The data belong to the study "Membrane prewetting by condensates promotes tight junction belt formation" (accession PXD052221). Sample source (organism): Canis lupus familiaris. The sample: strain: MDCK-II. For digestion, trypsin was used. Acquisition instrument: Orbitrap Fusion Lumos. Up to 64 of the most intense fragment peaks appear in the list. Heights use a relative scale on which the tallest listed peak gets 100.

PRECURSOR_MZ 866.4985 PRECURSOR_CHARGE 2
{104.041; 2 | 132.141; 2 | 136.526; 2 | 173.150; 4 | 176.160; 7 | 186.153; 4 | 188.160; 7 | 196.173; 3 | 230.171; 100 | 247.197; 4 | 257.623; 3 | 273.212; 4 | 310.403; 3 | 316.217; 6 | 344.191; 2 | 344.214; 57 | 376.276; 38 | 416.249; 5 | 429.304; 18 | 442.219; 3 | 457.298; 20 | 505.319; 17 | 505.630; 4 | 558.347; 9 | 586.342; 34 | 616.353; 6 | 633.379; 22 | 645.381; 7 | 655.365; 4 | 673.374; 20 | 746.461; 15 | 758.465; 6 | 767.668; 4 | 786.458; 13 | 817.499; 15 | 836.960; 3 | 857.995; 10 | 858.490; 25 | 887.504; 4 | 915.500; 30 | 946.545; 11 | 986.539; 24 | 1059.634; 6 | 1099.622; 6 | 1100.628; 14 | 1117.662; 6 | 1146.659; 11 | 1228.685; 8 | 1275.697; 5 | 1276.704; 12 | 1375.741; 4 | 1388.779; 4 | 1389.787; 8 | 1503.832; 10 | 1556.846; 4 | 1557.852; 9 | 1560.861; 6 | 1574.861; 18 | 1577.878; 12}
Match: [+229.1629]-NLESLEALQEK[+229.1629]
Match confidence: 99%
Molecular formula: C70[13C]8H132N16[15N]2O25
Calculated mass: 1730.9820 Da
Share of listed intensity explained: 70%
Cleavages seen: 10 of 10
Explained peaks:
376.276  y1
505.319  y2
633.379  y3
746.461  y4
817.499  y5
946.545  y6
1059.634  y7
1146.659  y8
1275.697  y9
1388.779  y10
344.214  b1
457.298  b2
586.342  b3
673.374  b4
786.458  b5
915.500  b6
986.539  b7
1099.622  b8
616.353  y3-NH3
655.365  b4-H2O
316.217  a1
429.304  a2
558.347  a3
645.381  a4
758.465  a5
887.504  a6
230.171  whole tag